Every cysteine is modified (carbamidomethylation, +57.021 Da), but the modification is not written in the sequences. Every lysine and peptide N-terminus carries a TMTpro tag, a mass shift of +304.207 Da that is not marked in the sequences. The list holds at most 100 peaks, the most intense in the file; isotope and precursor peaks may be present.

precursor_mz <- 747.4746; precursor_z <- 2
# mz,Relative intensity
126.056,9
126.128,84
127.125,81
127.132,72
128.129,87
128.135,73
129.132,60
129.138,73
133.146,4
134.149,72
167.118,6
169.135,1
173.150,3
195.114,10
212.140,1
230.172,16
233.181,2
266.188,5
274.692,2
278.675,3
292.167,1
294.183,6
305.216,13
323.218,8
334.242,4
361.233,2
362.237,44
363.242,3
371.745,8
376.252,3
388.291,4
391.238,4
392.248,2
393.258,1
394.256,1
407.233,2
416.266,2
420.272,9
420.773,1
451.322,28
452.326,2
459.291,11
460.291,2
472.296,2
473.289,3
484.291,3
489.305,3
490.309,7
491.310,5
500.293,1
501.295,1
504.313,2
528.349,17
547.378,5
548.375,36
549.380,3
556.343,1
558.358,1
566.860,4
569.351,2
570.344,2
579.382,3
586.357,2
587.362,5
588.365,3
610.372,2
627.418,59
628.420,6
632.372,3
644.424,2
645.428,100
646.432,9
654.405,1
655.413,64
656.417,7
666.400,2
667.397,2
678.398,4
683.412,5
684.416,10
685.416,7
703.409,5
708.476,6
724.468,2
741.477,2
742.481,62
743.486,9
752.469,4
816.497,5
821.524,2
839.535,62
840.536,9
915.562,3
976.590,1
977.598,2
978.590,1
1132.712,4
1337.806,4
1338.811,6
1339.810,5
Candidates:
  GPPVPPPPK - confident, 99%
Modified residues: only the fixed ones
Chemical formula: C59[13C]14H118N12[15N]4O16
Calculated monoisotopic mass: 1492.9263 Da
Precursor error: +5.6 ppm
Backbone bonds with an ion: 8 of 8
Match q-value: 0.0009
Protein match: Myc box-dependent-interacting protein 1 (Bin1, O08539)
Protein's organism: Mus musculus
Observed mass: 1492.935 Da
Peaks accounted for: 645.43 y3, 128.13 reporter, 126.13 reporter, 127.13 reporter, 129.14 reporter, 128.14 reporter, 127.13 reporter, 134.15 reporter, 655.41 b4, 742.48 y4, 839.54 y5, 129.13 reporter, 627.42 y3-H2O, 362.24 b1, 548.38 y2, 451.32 y1, 528.35 a3, 305.22 cleaved tag, 459.29 b2, 195.11 int. PP, 646.43 y3 isotope, 420.27 y5^2+, 743.49 y4 isotope, 840.54 y5 isotope, 371.75 y4^2+, 656.42 b4 isotope, 167.12 int. PP-CO, 294.18 int. PPV, 628.42 y3-H2O isotope, 1132.71 y8, 391.24 int. PPVP, 566.86 y8^2+, 334.24 a1, 752.47 b5, 133.15 reporter, 363.24 b1 isotope, 549.38 y2 isotope, 724.47 y4-H2O, 452.33 y1 isotope, 460.29 b2 isotope, 420.77 y5^2+ isotope, 292.17 int. PPP, 556.34 b3
Looks chimeric with: AQQALVQK [z=2] - 504.31 b2, 579.38 y2, 632.37 b3, 703.41 b4, 816.50 b5, 915.56 b6

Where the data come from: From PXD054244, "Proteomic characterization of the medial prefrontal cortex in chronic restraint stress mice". Taxon: Mus musculus. Recorded for this sample: material: medial prefrontal cortex. Protease: trypsin. The spectra were recorded on Orbitrap Fusion Lumos.